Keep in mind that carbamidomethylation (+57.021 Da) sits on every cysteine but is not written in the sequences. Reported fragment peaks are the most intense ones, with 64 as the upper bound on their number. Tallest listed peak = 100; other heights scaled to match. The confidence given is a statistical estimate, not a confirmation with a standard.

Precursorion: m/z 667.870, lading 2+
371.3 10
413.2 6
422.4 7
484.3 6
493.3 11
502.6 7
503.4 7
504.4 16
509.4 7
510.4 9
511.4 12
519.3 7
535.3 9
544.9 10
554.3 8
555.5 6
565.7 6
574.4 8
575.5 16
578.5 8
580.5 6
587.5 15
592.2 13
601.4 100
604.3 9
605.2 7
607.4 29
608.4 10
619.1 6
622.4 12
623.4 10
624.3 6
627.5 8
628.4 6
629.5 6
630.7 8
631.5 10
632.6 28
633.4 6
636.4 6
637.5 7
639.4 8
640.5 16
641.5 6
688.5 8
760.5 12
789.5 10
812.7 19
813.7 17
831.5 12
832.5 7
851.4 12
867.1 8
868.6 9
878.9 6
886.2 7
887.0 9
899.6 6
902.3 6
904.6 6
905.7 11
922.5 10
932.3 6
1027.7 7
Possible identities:
1. ADLIAYLATLRD - 99%
Bond coverage: 7 of 11 | Observed mass: 1333.725 Da | Stretches of unproven order: D2-I4, T9-R11
Annotated peaks:
413.2	b_4+
484.3	b_5+
504.4	y_4+
575.5	y_5+
601.4	b_11++
632.6	y_11++
688.5	y_6+
760.5	b_7+
831.5	b_8+
832.5	b_8+ M+1
851.4	y_7+
922.5	y_8+
1027.7	b_10-H2O+

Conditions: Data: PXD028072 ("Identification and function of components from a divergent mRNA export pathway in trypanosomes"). This one is from Trypanosoma cruzi Dm28c. Sample details: strain: Dm28c; treatment: pull-down bait TcSub2. The peptides come from proteins digested with trypsin. Instrument of acquisition: LTQ Orbitrap XL ETD. The fragment scans are low resolution (about ±0.5 m/z).